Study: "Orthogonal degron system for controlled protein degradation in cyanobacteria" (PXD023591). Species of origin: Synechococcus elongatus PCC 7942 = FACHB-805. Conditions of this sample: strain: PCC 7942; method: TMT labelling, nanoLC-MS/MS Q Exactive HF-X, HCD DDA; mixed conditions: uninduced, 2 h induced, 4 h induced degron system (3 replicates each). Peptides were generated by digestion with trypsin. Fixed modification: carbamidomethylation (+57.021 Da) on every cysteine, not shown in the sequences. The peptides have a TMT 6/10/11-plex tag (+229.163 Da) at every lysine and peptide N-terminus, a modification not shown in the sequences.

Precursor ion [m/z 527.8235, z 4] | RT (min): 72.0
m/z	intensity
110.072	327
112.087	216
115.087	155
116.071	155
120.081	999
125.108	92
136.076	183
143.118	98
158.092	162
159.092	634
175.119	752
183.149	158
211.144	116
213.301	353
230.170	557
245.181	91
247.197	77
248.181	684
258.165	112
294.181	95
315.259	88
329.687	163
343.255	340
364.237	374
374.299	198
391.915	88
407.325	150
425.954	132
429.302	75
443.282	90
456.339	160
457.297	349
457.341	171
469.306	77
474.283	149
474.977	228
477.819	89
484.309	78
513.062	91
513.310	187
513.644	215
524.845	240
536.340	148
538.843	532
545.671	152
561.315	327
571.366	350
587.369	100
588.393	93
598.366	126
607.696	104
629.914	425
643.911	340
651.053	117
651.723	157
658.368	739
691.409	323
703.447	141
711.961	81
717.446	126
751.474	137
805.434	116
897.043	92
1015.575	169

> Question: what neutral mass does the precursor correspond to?
Neutral mass: 2107.265 Da; formula: (m/z − 1.00728) × 4.

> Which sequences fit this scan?
1) LIDRPLRPLFPSWLR, probability 0.99

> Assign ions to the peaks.
imm F at 120.081, y1 at 175.119, y5 at 658.368, imm W at 159.092, tag ion at 230.170, b7-NH3^2+ at 538.843, b4^2+ at 364.237, b3 at 571.366, b1 at 343.255, b9-NH3^2+ at 643.911, y4 at 561.315, y11^2+ at 691.409, imm R-NH3 at 112.087, y12^3+ M+1 at 513.644, y12^3+ at 513.310, y8 at 1015.575, y5^2+ at 329.687, y1-NH3 at 158.092, b2 at 456.339, int(PL-CO) at 183.149, b12^3+ at 545.671, y3 at 474.283, b10-NH3^2+ at 717.446, int(PL) at 211.144, y6 at 805.434, b13^3+ at 607.696, b8-NH3^2+ at 587.369, a1 at 315.259, b10^3+ at 484.309, b6^2+ at 469.306

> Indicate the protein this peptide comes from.
Polyribonucleotide nucleotidyltransferase (pnp, Q31KE9), residues 92 to 106; the same sequence is also encoded elsewhere (other genes: 1).

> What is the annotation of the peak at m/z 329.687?
m/z: 329.687 | Ion: y5^2+ | Description: the last 5 residues (PSWLR), charge 2+

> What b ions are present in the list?
b1, b2, b3, b4, b6, b10, b12 and b13.

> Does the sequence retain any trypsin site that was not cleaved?
It has none.